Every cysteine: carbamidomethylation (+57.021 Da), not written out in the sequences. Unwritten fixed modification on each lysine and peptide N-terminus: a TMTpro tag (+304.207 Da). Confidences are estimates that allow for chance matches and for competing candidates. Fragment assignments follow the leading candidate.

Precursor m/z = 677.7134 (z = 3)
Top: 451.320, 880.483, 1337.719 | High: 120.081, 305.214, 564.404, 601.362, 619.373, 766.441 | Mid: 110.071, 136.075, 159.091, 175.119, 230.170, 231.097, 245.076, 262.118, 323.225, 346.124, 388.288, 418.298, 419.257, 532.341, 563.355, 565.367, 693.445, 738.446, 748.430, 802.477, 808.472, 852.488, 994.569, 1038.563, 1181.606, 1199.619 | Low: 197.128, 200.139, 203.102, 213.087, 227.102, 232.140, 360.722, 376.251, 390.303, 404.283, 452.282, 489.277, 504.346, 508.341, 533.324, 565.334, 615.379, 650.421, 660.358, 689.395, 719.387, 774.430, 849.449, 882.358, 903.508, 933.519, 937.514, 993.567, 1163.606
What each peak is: 451.320 y1 | 564.404 y2 | 693.445 y3 | 808.472 y4 | 937.514 y5 | 1038.563 y6 | 419.257 b1 | 532.341 b2 | 619.373 b3 | 766.441 b4 | 880.483 b5 | 993.567 b6 | 601.362 b3-H2O | 748.430 b4-H2O | 504.346 a2 | 738.446 a4 | 852.488 a5 | 203.102 int TE-CO | 213.087 int TE-H2O | 231.097 int TE | 245.076 int ED | 262.118 int FN | 346.124 int TED | 120.081 imm(F) | 305.214 tag ion
Shortlist:
- NLSFNITEDELK: 0.99
Mods: only the fixed ones
Formula: C78[13C]14H149N17[15N]4O29
Error: +0.1 ppm
Share of listed intensity explained: 62%
Cleavages seen: 11 of 11
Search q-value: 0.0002
Order not fixed by the main ion series: none

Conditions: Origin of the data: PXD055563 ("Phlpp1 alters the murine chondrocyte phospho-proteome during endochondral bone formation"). Sampled organism(s): Mus musculus. Conditions of this sample: material: chondrocytes; extract: total protein (unenriched); fraction: 05. The protease here was trypsin. Data acquired on Orbitrap Fusion Lumos.